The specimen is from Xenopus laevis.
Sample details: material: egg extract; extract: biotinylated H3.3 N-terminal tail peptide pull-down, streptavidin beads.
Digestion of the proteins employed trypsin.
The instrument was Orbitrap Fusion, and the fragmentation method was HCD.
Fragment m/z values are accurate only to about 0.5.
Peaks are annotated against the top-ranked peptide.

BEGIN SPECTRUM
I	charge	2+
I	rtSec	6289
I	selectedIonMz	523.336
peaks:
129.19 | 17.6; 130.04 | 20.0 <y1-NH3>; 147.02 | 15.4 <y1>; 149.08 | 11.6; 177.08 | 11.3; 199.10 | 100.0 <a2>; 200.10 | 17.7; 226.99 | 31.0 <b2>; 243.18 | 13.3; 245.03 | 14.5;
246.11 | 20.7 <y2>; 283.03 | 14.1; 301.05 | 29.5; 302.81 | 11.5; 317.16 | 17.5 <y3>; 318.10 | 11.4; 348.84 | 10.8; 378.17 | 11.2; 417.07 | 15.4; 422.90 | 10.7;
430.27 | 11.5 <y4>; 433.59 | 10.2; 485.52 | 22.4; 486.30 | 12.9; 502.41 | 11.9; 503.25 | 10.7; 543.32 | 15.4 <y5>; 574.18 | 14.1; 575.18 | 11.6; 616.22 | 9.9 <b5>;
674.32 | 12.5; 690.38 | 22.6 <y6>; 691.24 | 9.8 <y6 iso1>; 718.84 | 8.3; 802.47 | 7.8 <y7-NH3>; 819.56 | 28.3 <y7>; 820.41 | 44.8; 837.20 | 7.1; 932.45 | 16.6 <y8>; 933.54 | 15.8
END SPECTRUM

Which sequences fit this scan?
LLEFLLAVK
Match confidence: 99%
Could also be: none in contention

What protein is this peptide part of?
Stress-induced-phosphoprotein 1 (stip1, Q7ZWU1), residues 407 to 415 (shared; other genes: 1).

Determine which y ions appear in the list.
y1, y2, y3, y4, y5, y6, y7 and y8.

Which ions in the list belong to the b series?
b2 and b5.